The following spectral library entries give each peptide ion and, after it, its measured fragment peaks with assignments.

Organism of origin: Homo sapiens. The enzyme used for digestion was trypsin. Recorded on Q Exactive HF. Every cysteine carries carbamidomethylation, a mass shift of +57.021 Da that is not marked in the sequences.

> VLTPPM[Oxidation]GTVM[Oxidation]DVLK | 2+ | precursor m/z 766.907
1. 110.072  1
2. 120.081  1
3. 126.056  1
4. 129.102  8 "y1-18"
5. 130.087  5 "y1-17"
6. 136.076  1
7. 147.113  15 "y1"
8. 153.102  3
9. 155.083  1
10. 169.134  1
11. 171.113  10 "TP-28 internal"
12. 175.120  1
13. 181.098  5 "TP-18 internal"
14. 185.165  19 "a2"
15. 187.109  1
16. 195.114  1 "PP internal"
17. 197.129  1 "LT-18 internal"
18. 199.108  6 "TP internal"
19. 213.160  27 "b2"
20. 215.140  3 "LT internal"
21. 242.187  1 "y2-18"
22. 245.097  1 "PM[Oxidation] internal"
23. 251.139  3
24. 260.197  9 "y2"
25. 263.071  1 "M[Oxidation]D internal"
26. 268.203  1
27. 270.183  2
28. 278.151  2
29. 296.198  2 "b3-18"
30. 314.208  6 "b3"
31. 342.147  2 "PPM[Oxidation] internal"
32. 359.266  5 "y3"
33. 373.665  1
34. 399.175  2
35. 431.178  3
36. 434.718  1
37. 466.715  2
38. 474.293  1 "y4"
39. 481.257  1
40. 497.785  2
41. 520.777  1
42. 529.782  16 "y10-64(2+)"
43. 546.309  15
44. 552.777  2 "y10-18(2+)"
45. 561.781  26 "y10(2+)"
46. 564.796  1
47. 569.305  2
48. 571.294  2
49. 578.309  77 "y11-64(2+)"
50. 599.292  2
51. 601.300  3 "y11-18(2+)"
52. 610.308  100 "y11(2+)"
53. 619.827  3
54. 621.328  2 "y5"
55. 628.832  2 "y12-64(2+)"
56. 651.825  3 "y12-18(2+)"
57. 660.832  4 "y12(2+)"
58. 682.317  1
59. 700.313  1
60. 720.396  1 "y6"
61. 733.359  1
62. 746.316  2
63. 757.896  1 "precursor-18(2+)"
64. 758.387  1
65. 764.291  1
66. 797.351  6
67. 799.368  1
68. 814.469  3 "y8-64"
69. 821.447  1 "y7"
70. 861.349  9
71. 863.367  1
72. 878.466  8 "y8"
73. 896.417  5
74. 897.463  1
75. 912.452  1
76. 932.427  1
77. 945.518  1
78. 949.473  1
79. 950.469  2
80. 960.416  7
81. 961.499  4 "y9-64"
82. 976.450  2
83. 994.559  5
84. 995.546  1
85. 1009.504  4
86. 1025.503  4 "y9"
87. 1027.511  1
88. 1040.536  1
89. 1058.557  19 "y10-64"
90. 1073.502  5
91. 1091.611  6
92. 1092.600  2
93. 1104.547  1 "y10-18"
94. 1122.555  19 "y10"
95. 1137.598  2
96. 1155.610  19 "y11-64"
97. 1192.651  1
98. 1219.607  14 "y11"
99. 1256.665  3 "y12-64"
100. 1320.675  2
Estimated confidence: confident

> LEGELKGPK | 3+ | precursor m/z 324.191
1. 110.071  5
2. 112.087  4
3. 113.071  3
4. 115.087  2
5. 116.071  3
6. 120.081  16
7. 124.039  3
8. 126.055  2
9. 127.087  14 "GP-28 internal"
10. 129.102  100 "y1-18"
11. 130.050  7
12. 130.087  18 "y1-17"
13. 136.076  5
14. 141.066  21
15. 141.103  5
16. 143.118  3
17. 147.113  26 "y1"
18. 155.082  17 "GP internal"
19. 157.134  2
20. 158.093  3
21. 159.077  23 "EG-28 internal"
22. 168.113  3
23. 169.061  16 "EG-18 internal"
24. 169.098  2
25. 170.061  8
26. 171.077  2
27. 173.093  3
28. 175.119  23
29. 183.114  5
30. 185.092  2
31. 185.166  5
32. 187.072  20 "EG internal"
33. 197.128  7
34. 214.119  2
35. 215.140  30 "a2"
36. 219.150  3
37. 222.656  4
38. 226.155  9 "y2-18"
39. 242.187  8 "LK internal"
40. 243.134  10 "b2"
41. 244.166  22 "y2"
42. 253.168  2
43. 266.151  2
44. 270.110  6
45. 271.687  9 "y5(2+)"
46. 272.174  5
47. 283.178  8 "y3-18"
48. 288.203  3
49. 298.104  12 "EGE-18 internal"
50. 300.156  4 "b3"
51. 301.188  80 "y3"
52. 303.181  2
53. 308.836  2
54. 311.171  2
55. 316.114  4 "EGE internal"
56. 327.203  12 "y6-18(2+)"
57. 328.239  4
58. 336.207  2 "y6(2+)"
59. 337.702  4
60. 364.720  19 "y7(2+)"
61. 365.180  4
62. 365.232  6
63. 377.737  4
64. 378.240  11
65. 383.193  3
66. 402.246  6
67. 403.217  3
68. 410.244  3
69. 411.282  8
70. 411.728  2
71. 412.262  4
72. 420.235  46 "y8-18(2+)"
73. 427.242  3
74. 428.253  2 "GELK internal"
75. 429.286  31 "y4"
76. 435.204  5
77. 435.754  14
78. 442.753  8
79. 467.265  3
80. 484.324  4
81. 485.269  3
82. 507.297  2
83. 524.360  4
84. 525.348  2
85. 542.367  34 "y5"
86. 548.290  4
87. 549.307  7
88. 550.283  2
89. 560.285  2
90. 578.293  7
91. 582.321  2
92. 587.305  2
93. 596.306  12
94. 653.396  2 "y6-18"
95. 657.369  2
96. 671.414  7 "y6"
97. 693.359  3
98. 710.403  2
99. 711.373  3
100. 728.432  15 "y7"
Estimated confidence: confident